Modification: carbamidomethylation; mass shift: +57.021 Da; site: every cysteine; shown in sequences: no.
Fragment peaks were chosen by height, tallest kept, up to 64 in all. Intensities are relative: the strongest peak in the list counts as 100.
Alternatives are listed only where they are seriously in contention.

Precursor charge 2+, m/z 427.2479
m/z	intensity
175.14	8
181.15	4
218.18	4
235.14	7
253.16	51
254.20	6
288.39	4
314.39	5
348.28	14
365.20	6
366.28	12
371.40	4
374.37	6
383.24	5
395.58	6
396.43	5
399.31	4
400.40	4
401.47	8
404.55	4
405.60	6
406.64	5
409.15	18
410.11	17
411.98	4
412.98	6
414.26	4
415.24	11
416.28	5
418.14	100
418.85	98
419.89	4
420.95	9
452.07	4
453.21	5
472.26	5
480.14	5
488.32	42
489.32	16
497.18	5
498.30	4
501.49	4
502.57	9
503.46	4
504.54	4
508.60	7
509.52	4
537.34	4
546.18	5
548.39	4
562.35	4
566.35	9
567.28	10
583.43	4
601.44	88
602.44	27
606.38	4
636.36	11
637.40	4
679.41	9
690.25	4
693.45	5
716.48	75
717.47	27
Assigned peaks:
175.14  y1
235.14  b2-18
253.16  b2
288.39  y2
348.28  b3-18
366.28  b3
401.47  y3
418.14  precursor-18(2+)
453.21  b4
488.32  y4
489.32  y4 isotope
548.39  b5-18
566.35  b5
583.43  y5-18
601.44  y5
602.44  y5 isotope
679.41  b6
716.48  y6
717.47  y6 isotope
Leading candidate: HDISLLR
Assignment confidence: secure, 99%
Modifications: none
Elemental formula: C37H64N12O11
Theoretical neutral mass: 852.4818 Da
Precursor mass error: -0.6 ppm
Share of listed intensity explained: 59%
Neutral mass: 852.481 Da
Residues the ladder does not order: none

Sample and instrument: Origin (species): Magallana gigas. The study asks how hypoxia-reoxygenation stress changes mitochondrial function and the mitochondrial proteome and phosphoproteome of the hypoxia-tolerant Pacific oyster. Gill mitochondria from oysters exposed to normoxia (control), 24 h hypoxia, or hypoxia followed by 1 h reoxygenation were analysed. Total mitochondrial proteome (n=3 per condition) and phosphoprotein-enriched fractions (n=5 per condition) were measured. Sample conditions: material: gill mitochondria; extract: phosphoprotein-enriched mitochondrial proteins. Protease for the digest: trypsin. The fragment scans are low resolution (about ±0.5 m/z).